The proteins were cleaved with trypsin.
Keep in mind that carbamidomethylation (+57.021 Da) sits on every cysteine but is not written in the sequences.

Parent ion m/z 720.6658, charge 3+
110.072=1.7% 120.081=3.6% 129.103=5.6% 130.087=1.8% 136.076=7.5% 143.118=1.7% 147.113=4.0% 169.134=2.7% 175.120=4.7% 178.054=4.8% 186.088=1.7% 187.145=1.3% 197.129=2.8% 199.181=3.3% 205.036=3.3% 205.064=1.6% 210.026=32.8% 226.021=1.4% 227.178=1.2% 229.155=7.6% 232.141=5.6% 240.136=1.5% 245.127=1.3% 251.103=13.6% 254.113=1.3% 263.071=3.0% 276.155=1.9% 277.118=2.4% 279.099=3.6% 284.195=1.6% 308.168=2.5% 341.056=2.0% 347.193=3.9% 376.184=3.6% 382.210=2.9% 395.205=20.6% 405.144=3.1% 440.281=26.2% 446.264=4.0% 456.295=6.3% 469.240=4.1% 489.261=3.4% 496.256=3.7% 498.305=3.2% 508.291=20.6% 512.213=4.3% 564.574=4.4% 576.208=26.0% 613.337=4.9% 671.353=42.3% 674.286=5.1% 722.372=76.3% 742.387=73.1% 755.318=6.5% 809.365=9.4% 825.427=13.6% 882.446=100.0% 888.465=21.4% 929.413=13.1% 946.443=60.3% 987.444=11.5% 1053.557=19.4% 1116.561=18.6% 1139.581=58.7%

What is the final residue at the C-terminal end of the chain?
Arginine, i.e. R.

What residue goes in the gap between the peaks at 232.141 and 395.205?
Observed 163.064, residue mass 163.063, matched to tyrosine (Y).

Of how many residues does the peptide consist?
Number of residues: 21.

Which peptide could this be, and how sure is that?
AADM[Oxidation]GNPVGQSGLGM[Oxidation]AYLYGR - near certain

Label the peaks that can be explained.
882.446 [y8-CH4SO] | 742.387 [y6] | 946.443 [y8] | 1139.581 [y11-CH4SO] | 671.353 [y5] | 576.208 [b6] | 508.291 [y4] | 395.205 [y3] | 1116.561 [y10] | 825.427 [y7-CH4SO] | 929.413 [y8-NH3] | 136.076 [immonium Y] | 232.141 [y2] | 175.120 [y1] | 512.213 [b6-CH4SO] | 469.240 [PVGQS internal] | 405.144 [b4] | 382.210 [PVGQ internal]